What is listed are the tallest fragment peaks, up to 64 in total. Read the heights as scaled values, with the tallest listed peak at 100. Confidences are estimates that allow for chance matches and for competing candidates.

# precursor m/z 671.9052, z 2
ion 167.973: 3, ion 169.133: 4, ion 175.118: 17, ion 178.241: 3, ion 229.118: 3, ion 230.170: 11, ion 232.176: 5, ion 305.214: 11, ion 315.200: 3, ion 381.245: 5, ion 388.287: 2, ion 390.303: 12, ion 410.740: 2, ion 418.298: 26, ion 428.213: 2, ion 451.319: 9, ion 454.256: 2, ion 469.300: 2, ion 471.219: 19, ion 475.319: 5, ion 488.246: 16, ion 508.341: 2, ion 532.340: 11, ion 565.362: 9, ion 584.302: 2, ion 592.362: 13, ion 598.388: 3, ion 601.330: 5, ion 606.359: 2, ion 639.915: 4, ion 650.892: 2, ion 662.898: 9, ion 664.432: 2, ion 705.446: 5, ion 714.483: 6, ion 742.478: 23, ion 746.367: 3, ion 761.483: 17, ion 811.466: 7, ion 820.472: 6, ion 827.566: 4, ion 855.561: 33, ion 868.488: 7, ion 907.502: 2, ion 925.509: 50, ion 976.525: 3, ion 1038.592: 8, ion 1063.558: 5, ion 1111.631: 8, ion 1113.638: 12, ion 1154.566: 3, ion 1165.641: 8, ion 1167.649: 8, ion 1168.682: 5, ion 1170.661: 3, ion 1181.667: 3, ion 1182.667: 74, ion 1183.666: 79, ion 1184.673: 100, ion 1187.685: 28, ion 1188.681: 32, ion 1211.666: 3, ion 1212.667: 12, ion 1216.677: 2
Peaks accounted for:
ion	m/z
y(9)	925.509
b(6)	855.561
b(1)	418.298
b(5)	742.478
y(4)-NH3	471.219
y(1)	175.118
y(4)	488.246
a(1)	390.303
whole tag	305.214
b(3)	532.340
precursor-H2O++	662.898
y(8)	868.488
y(7)	811.466
a(5)	714.483
b(2)	475.319
b(9)	1168.682
y(5)	601.330
a(6)	827.566
y(5)-NH3	584.302
y(9)-H2O++	454.256
y(9)-H2O	907.502
Rank 1: [+304.2071]-IGGPILPSER
Chance of being right: 0.99
Calculated monoisotopic mass: 1341.7941 Da; Precursor mass error: +1.3 ppm; Backbone bonds with an ion: 6 of 9; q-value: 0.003; Source protein: Alpha-aminoadipic semialdehyde dehydrogenase (ALDH7A1, P49419); Residues: 164-173; Species: Homo sapiens; Neutral mass: 1341.796 Da; Termini: one end was not made by the enzyme; Order not fixed by the main ion series: P4-I5, P7-E9

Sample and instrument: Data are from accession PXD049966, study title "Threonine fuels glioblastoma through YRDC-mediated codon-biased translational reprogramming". The sample comes from Homo sapiens. Sample conditions: strain: GSC456; material: glioblastoma stem cells; health: glioblastoma; fraction: 04. The digest was prepared with trypsin. Tandem mass spectra were obtained on Orbitrap Fusion Lumos by means of HCD fragmentation.